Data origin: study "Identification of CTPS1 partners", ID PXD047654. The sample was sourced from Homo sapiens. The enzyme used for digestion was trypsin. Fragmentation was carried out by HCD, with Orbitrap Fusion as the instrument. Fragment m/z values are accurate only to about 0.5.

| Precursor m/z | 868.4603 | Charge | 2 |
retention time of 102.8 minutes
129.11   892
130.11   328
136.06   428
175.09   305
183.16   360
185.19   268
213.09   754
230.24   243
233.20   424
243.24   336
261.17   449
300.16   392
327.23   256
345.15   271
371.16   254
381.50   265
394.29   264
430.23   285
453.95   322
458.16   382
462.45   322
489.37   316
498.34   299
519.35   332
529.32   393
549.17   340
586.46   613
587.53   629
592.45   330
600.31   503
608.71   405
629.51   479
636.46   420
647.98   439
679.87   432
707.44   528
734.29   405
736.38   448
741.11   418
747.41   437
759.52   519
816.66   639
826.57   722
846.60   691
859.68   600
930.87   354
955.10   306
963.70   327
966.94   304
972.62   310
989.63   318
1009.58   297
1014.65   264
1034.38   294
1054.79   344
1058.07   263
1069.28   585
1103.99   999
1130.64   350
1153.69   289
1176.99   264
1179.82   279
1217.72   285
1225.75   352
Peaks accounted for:
| m/z | ion |
|---|---|
| 989.63 | y9 |
| 230.24 | b2 |
| 345.15 | b3 |
| 458.16 | b4 |
| 529.32 | b5 |
| 600.31 | b6 |
| 747.41 | b7 |
| 846.60 | b8 |
| 327.23 | b3-H2O |
| 430.23 | a4 |
| 859.68 | parent-H2O++ |
Candidate sequences:
1. KTDIAAFVKEILGEDS [99%]
Molecular formula: C77H126N18O27
Precursor mass error: +1.2 ppm
Share of listed intensity explained: 17%
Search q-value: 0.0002
From protein: Dual specificity mitogen-activated protein kinase kinase 3 (MAP2K3, P46734)
Location: 332-347
Measured neutral mass: 1734.906 Da
Residues whose order the peaks leave open: K1-T2, K9-S16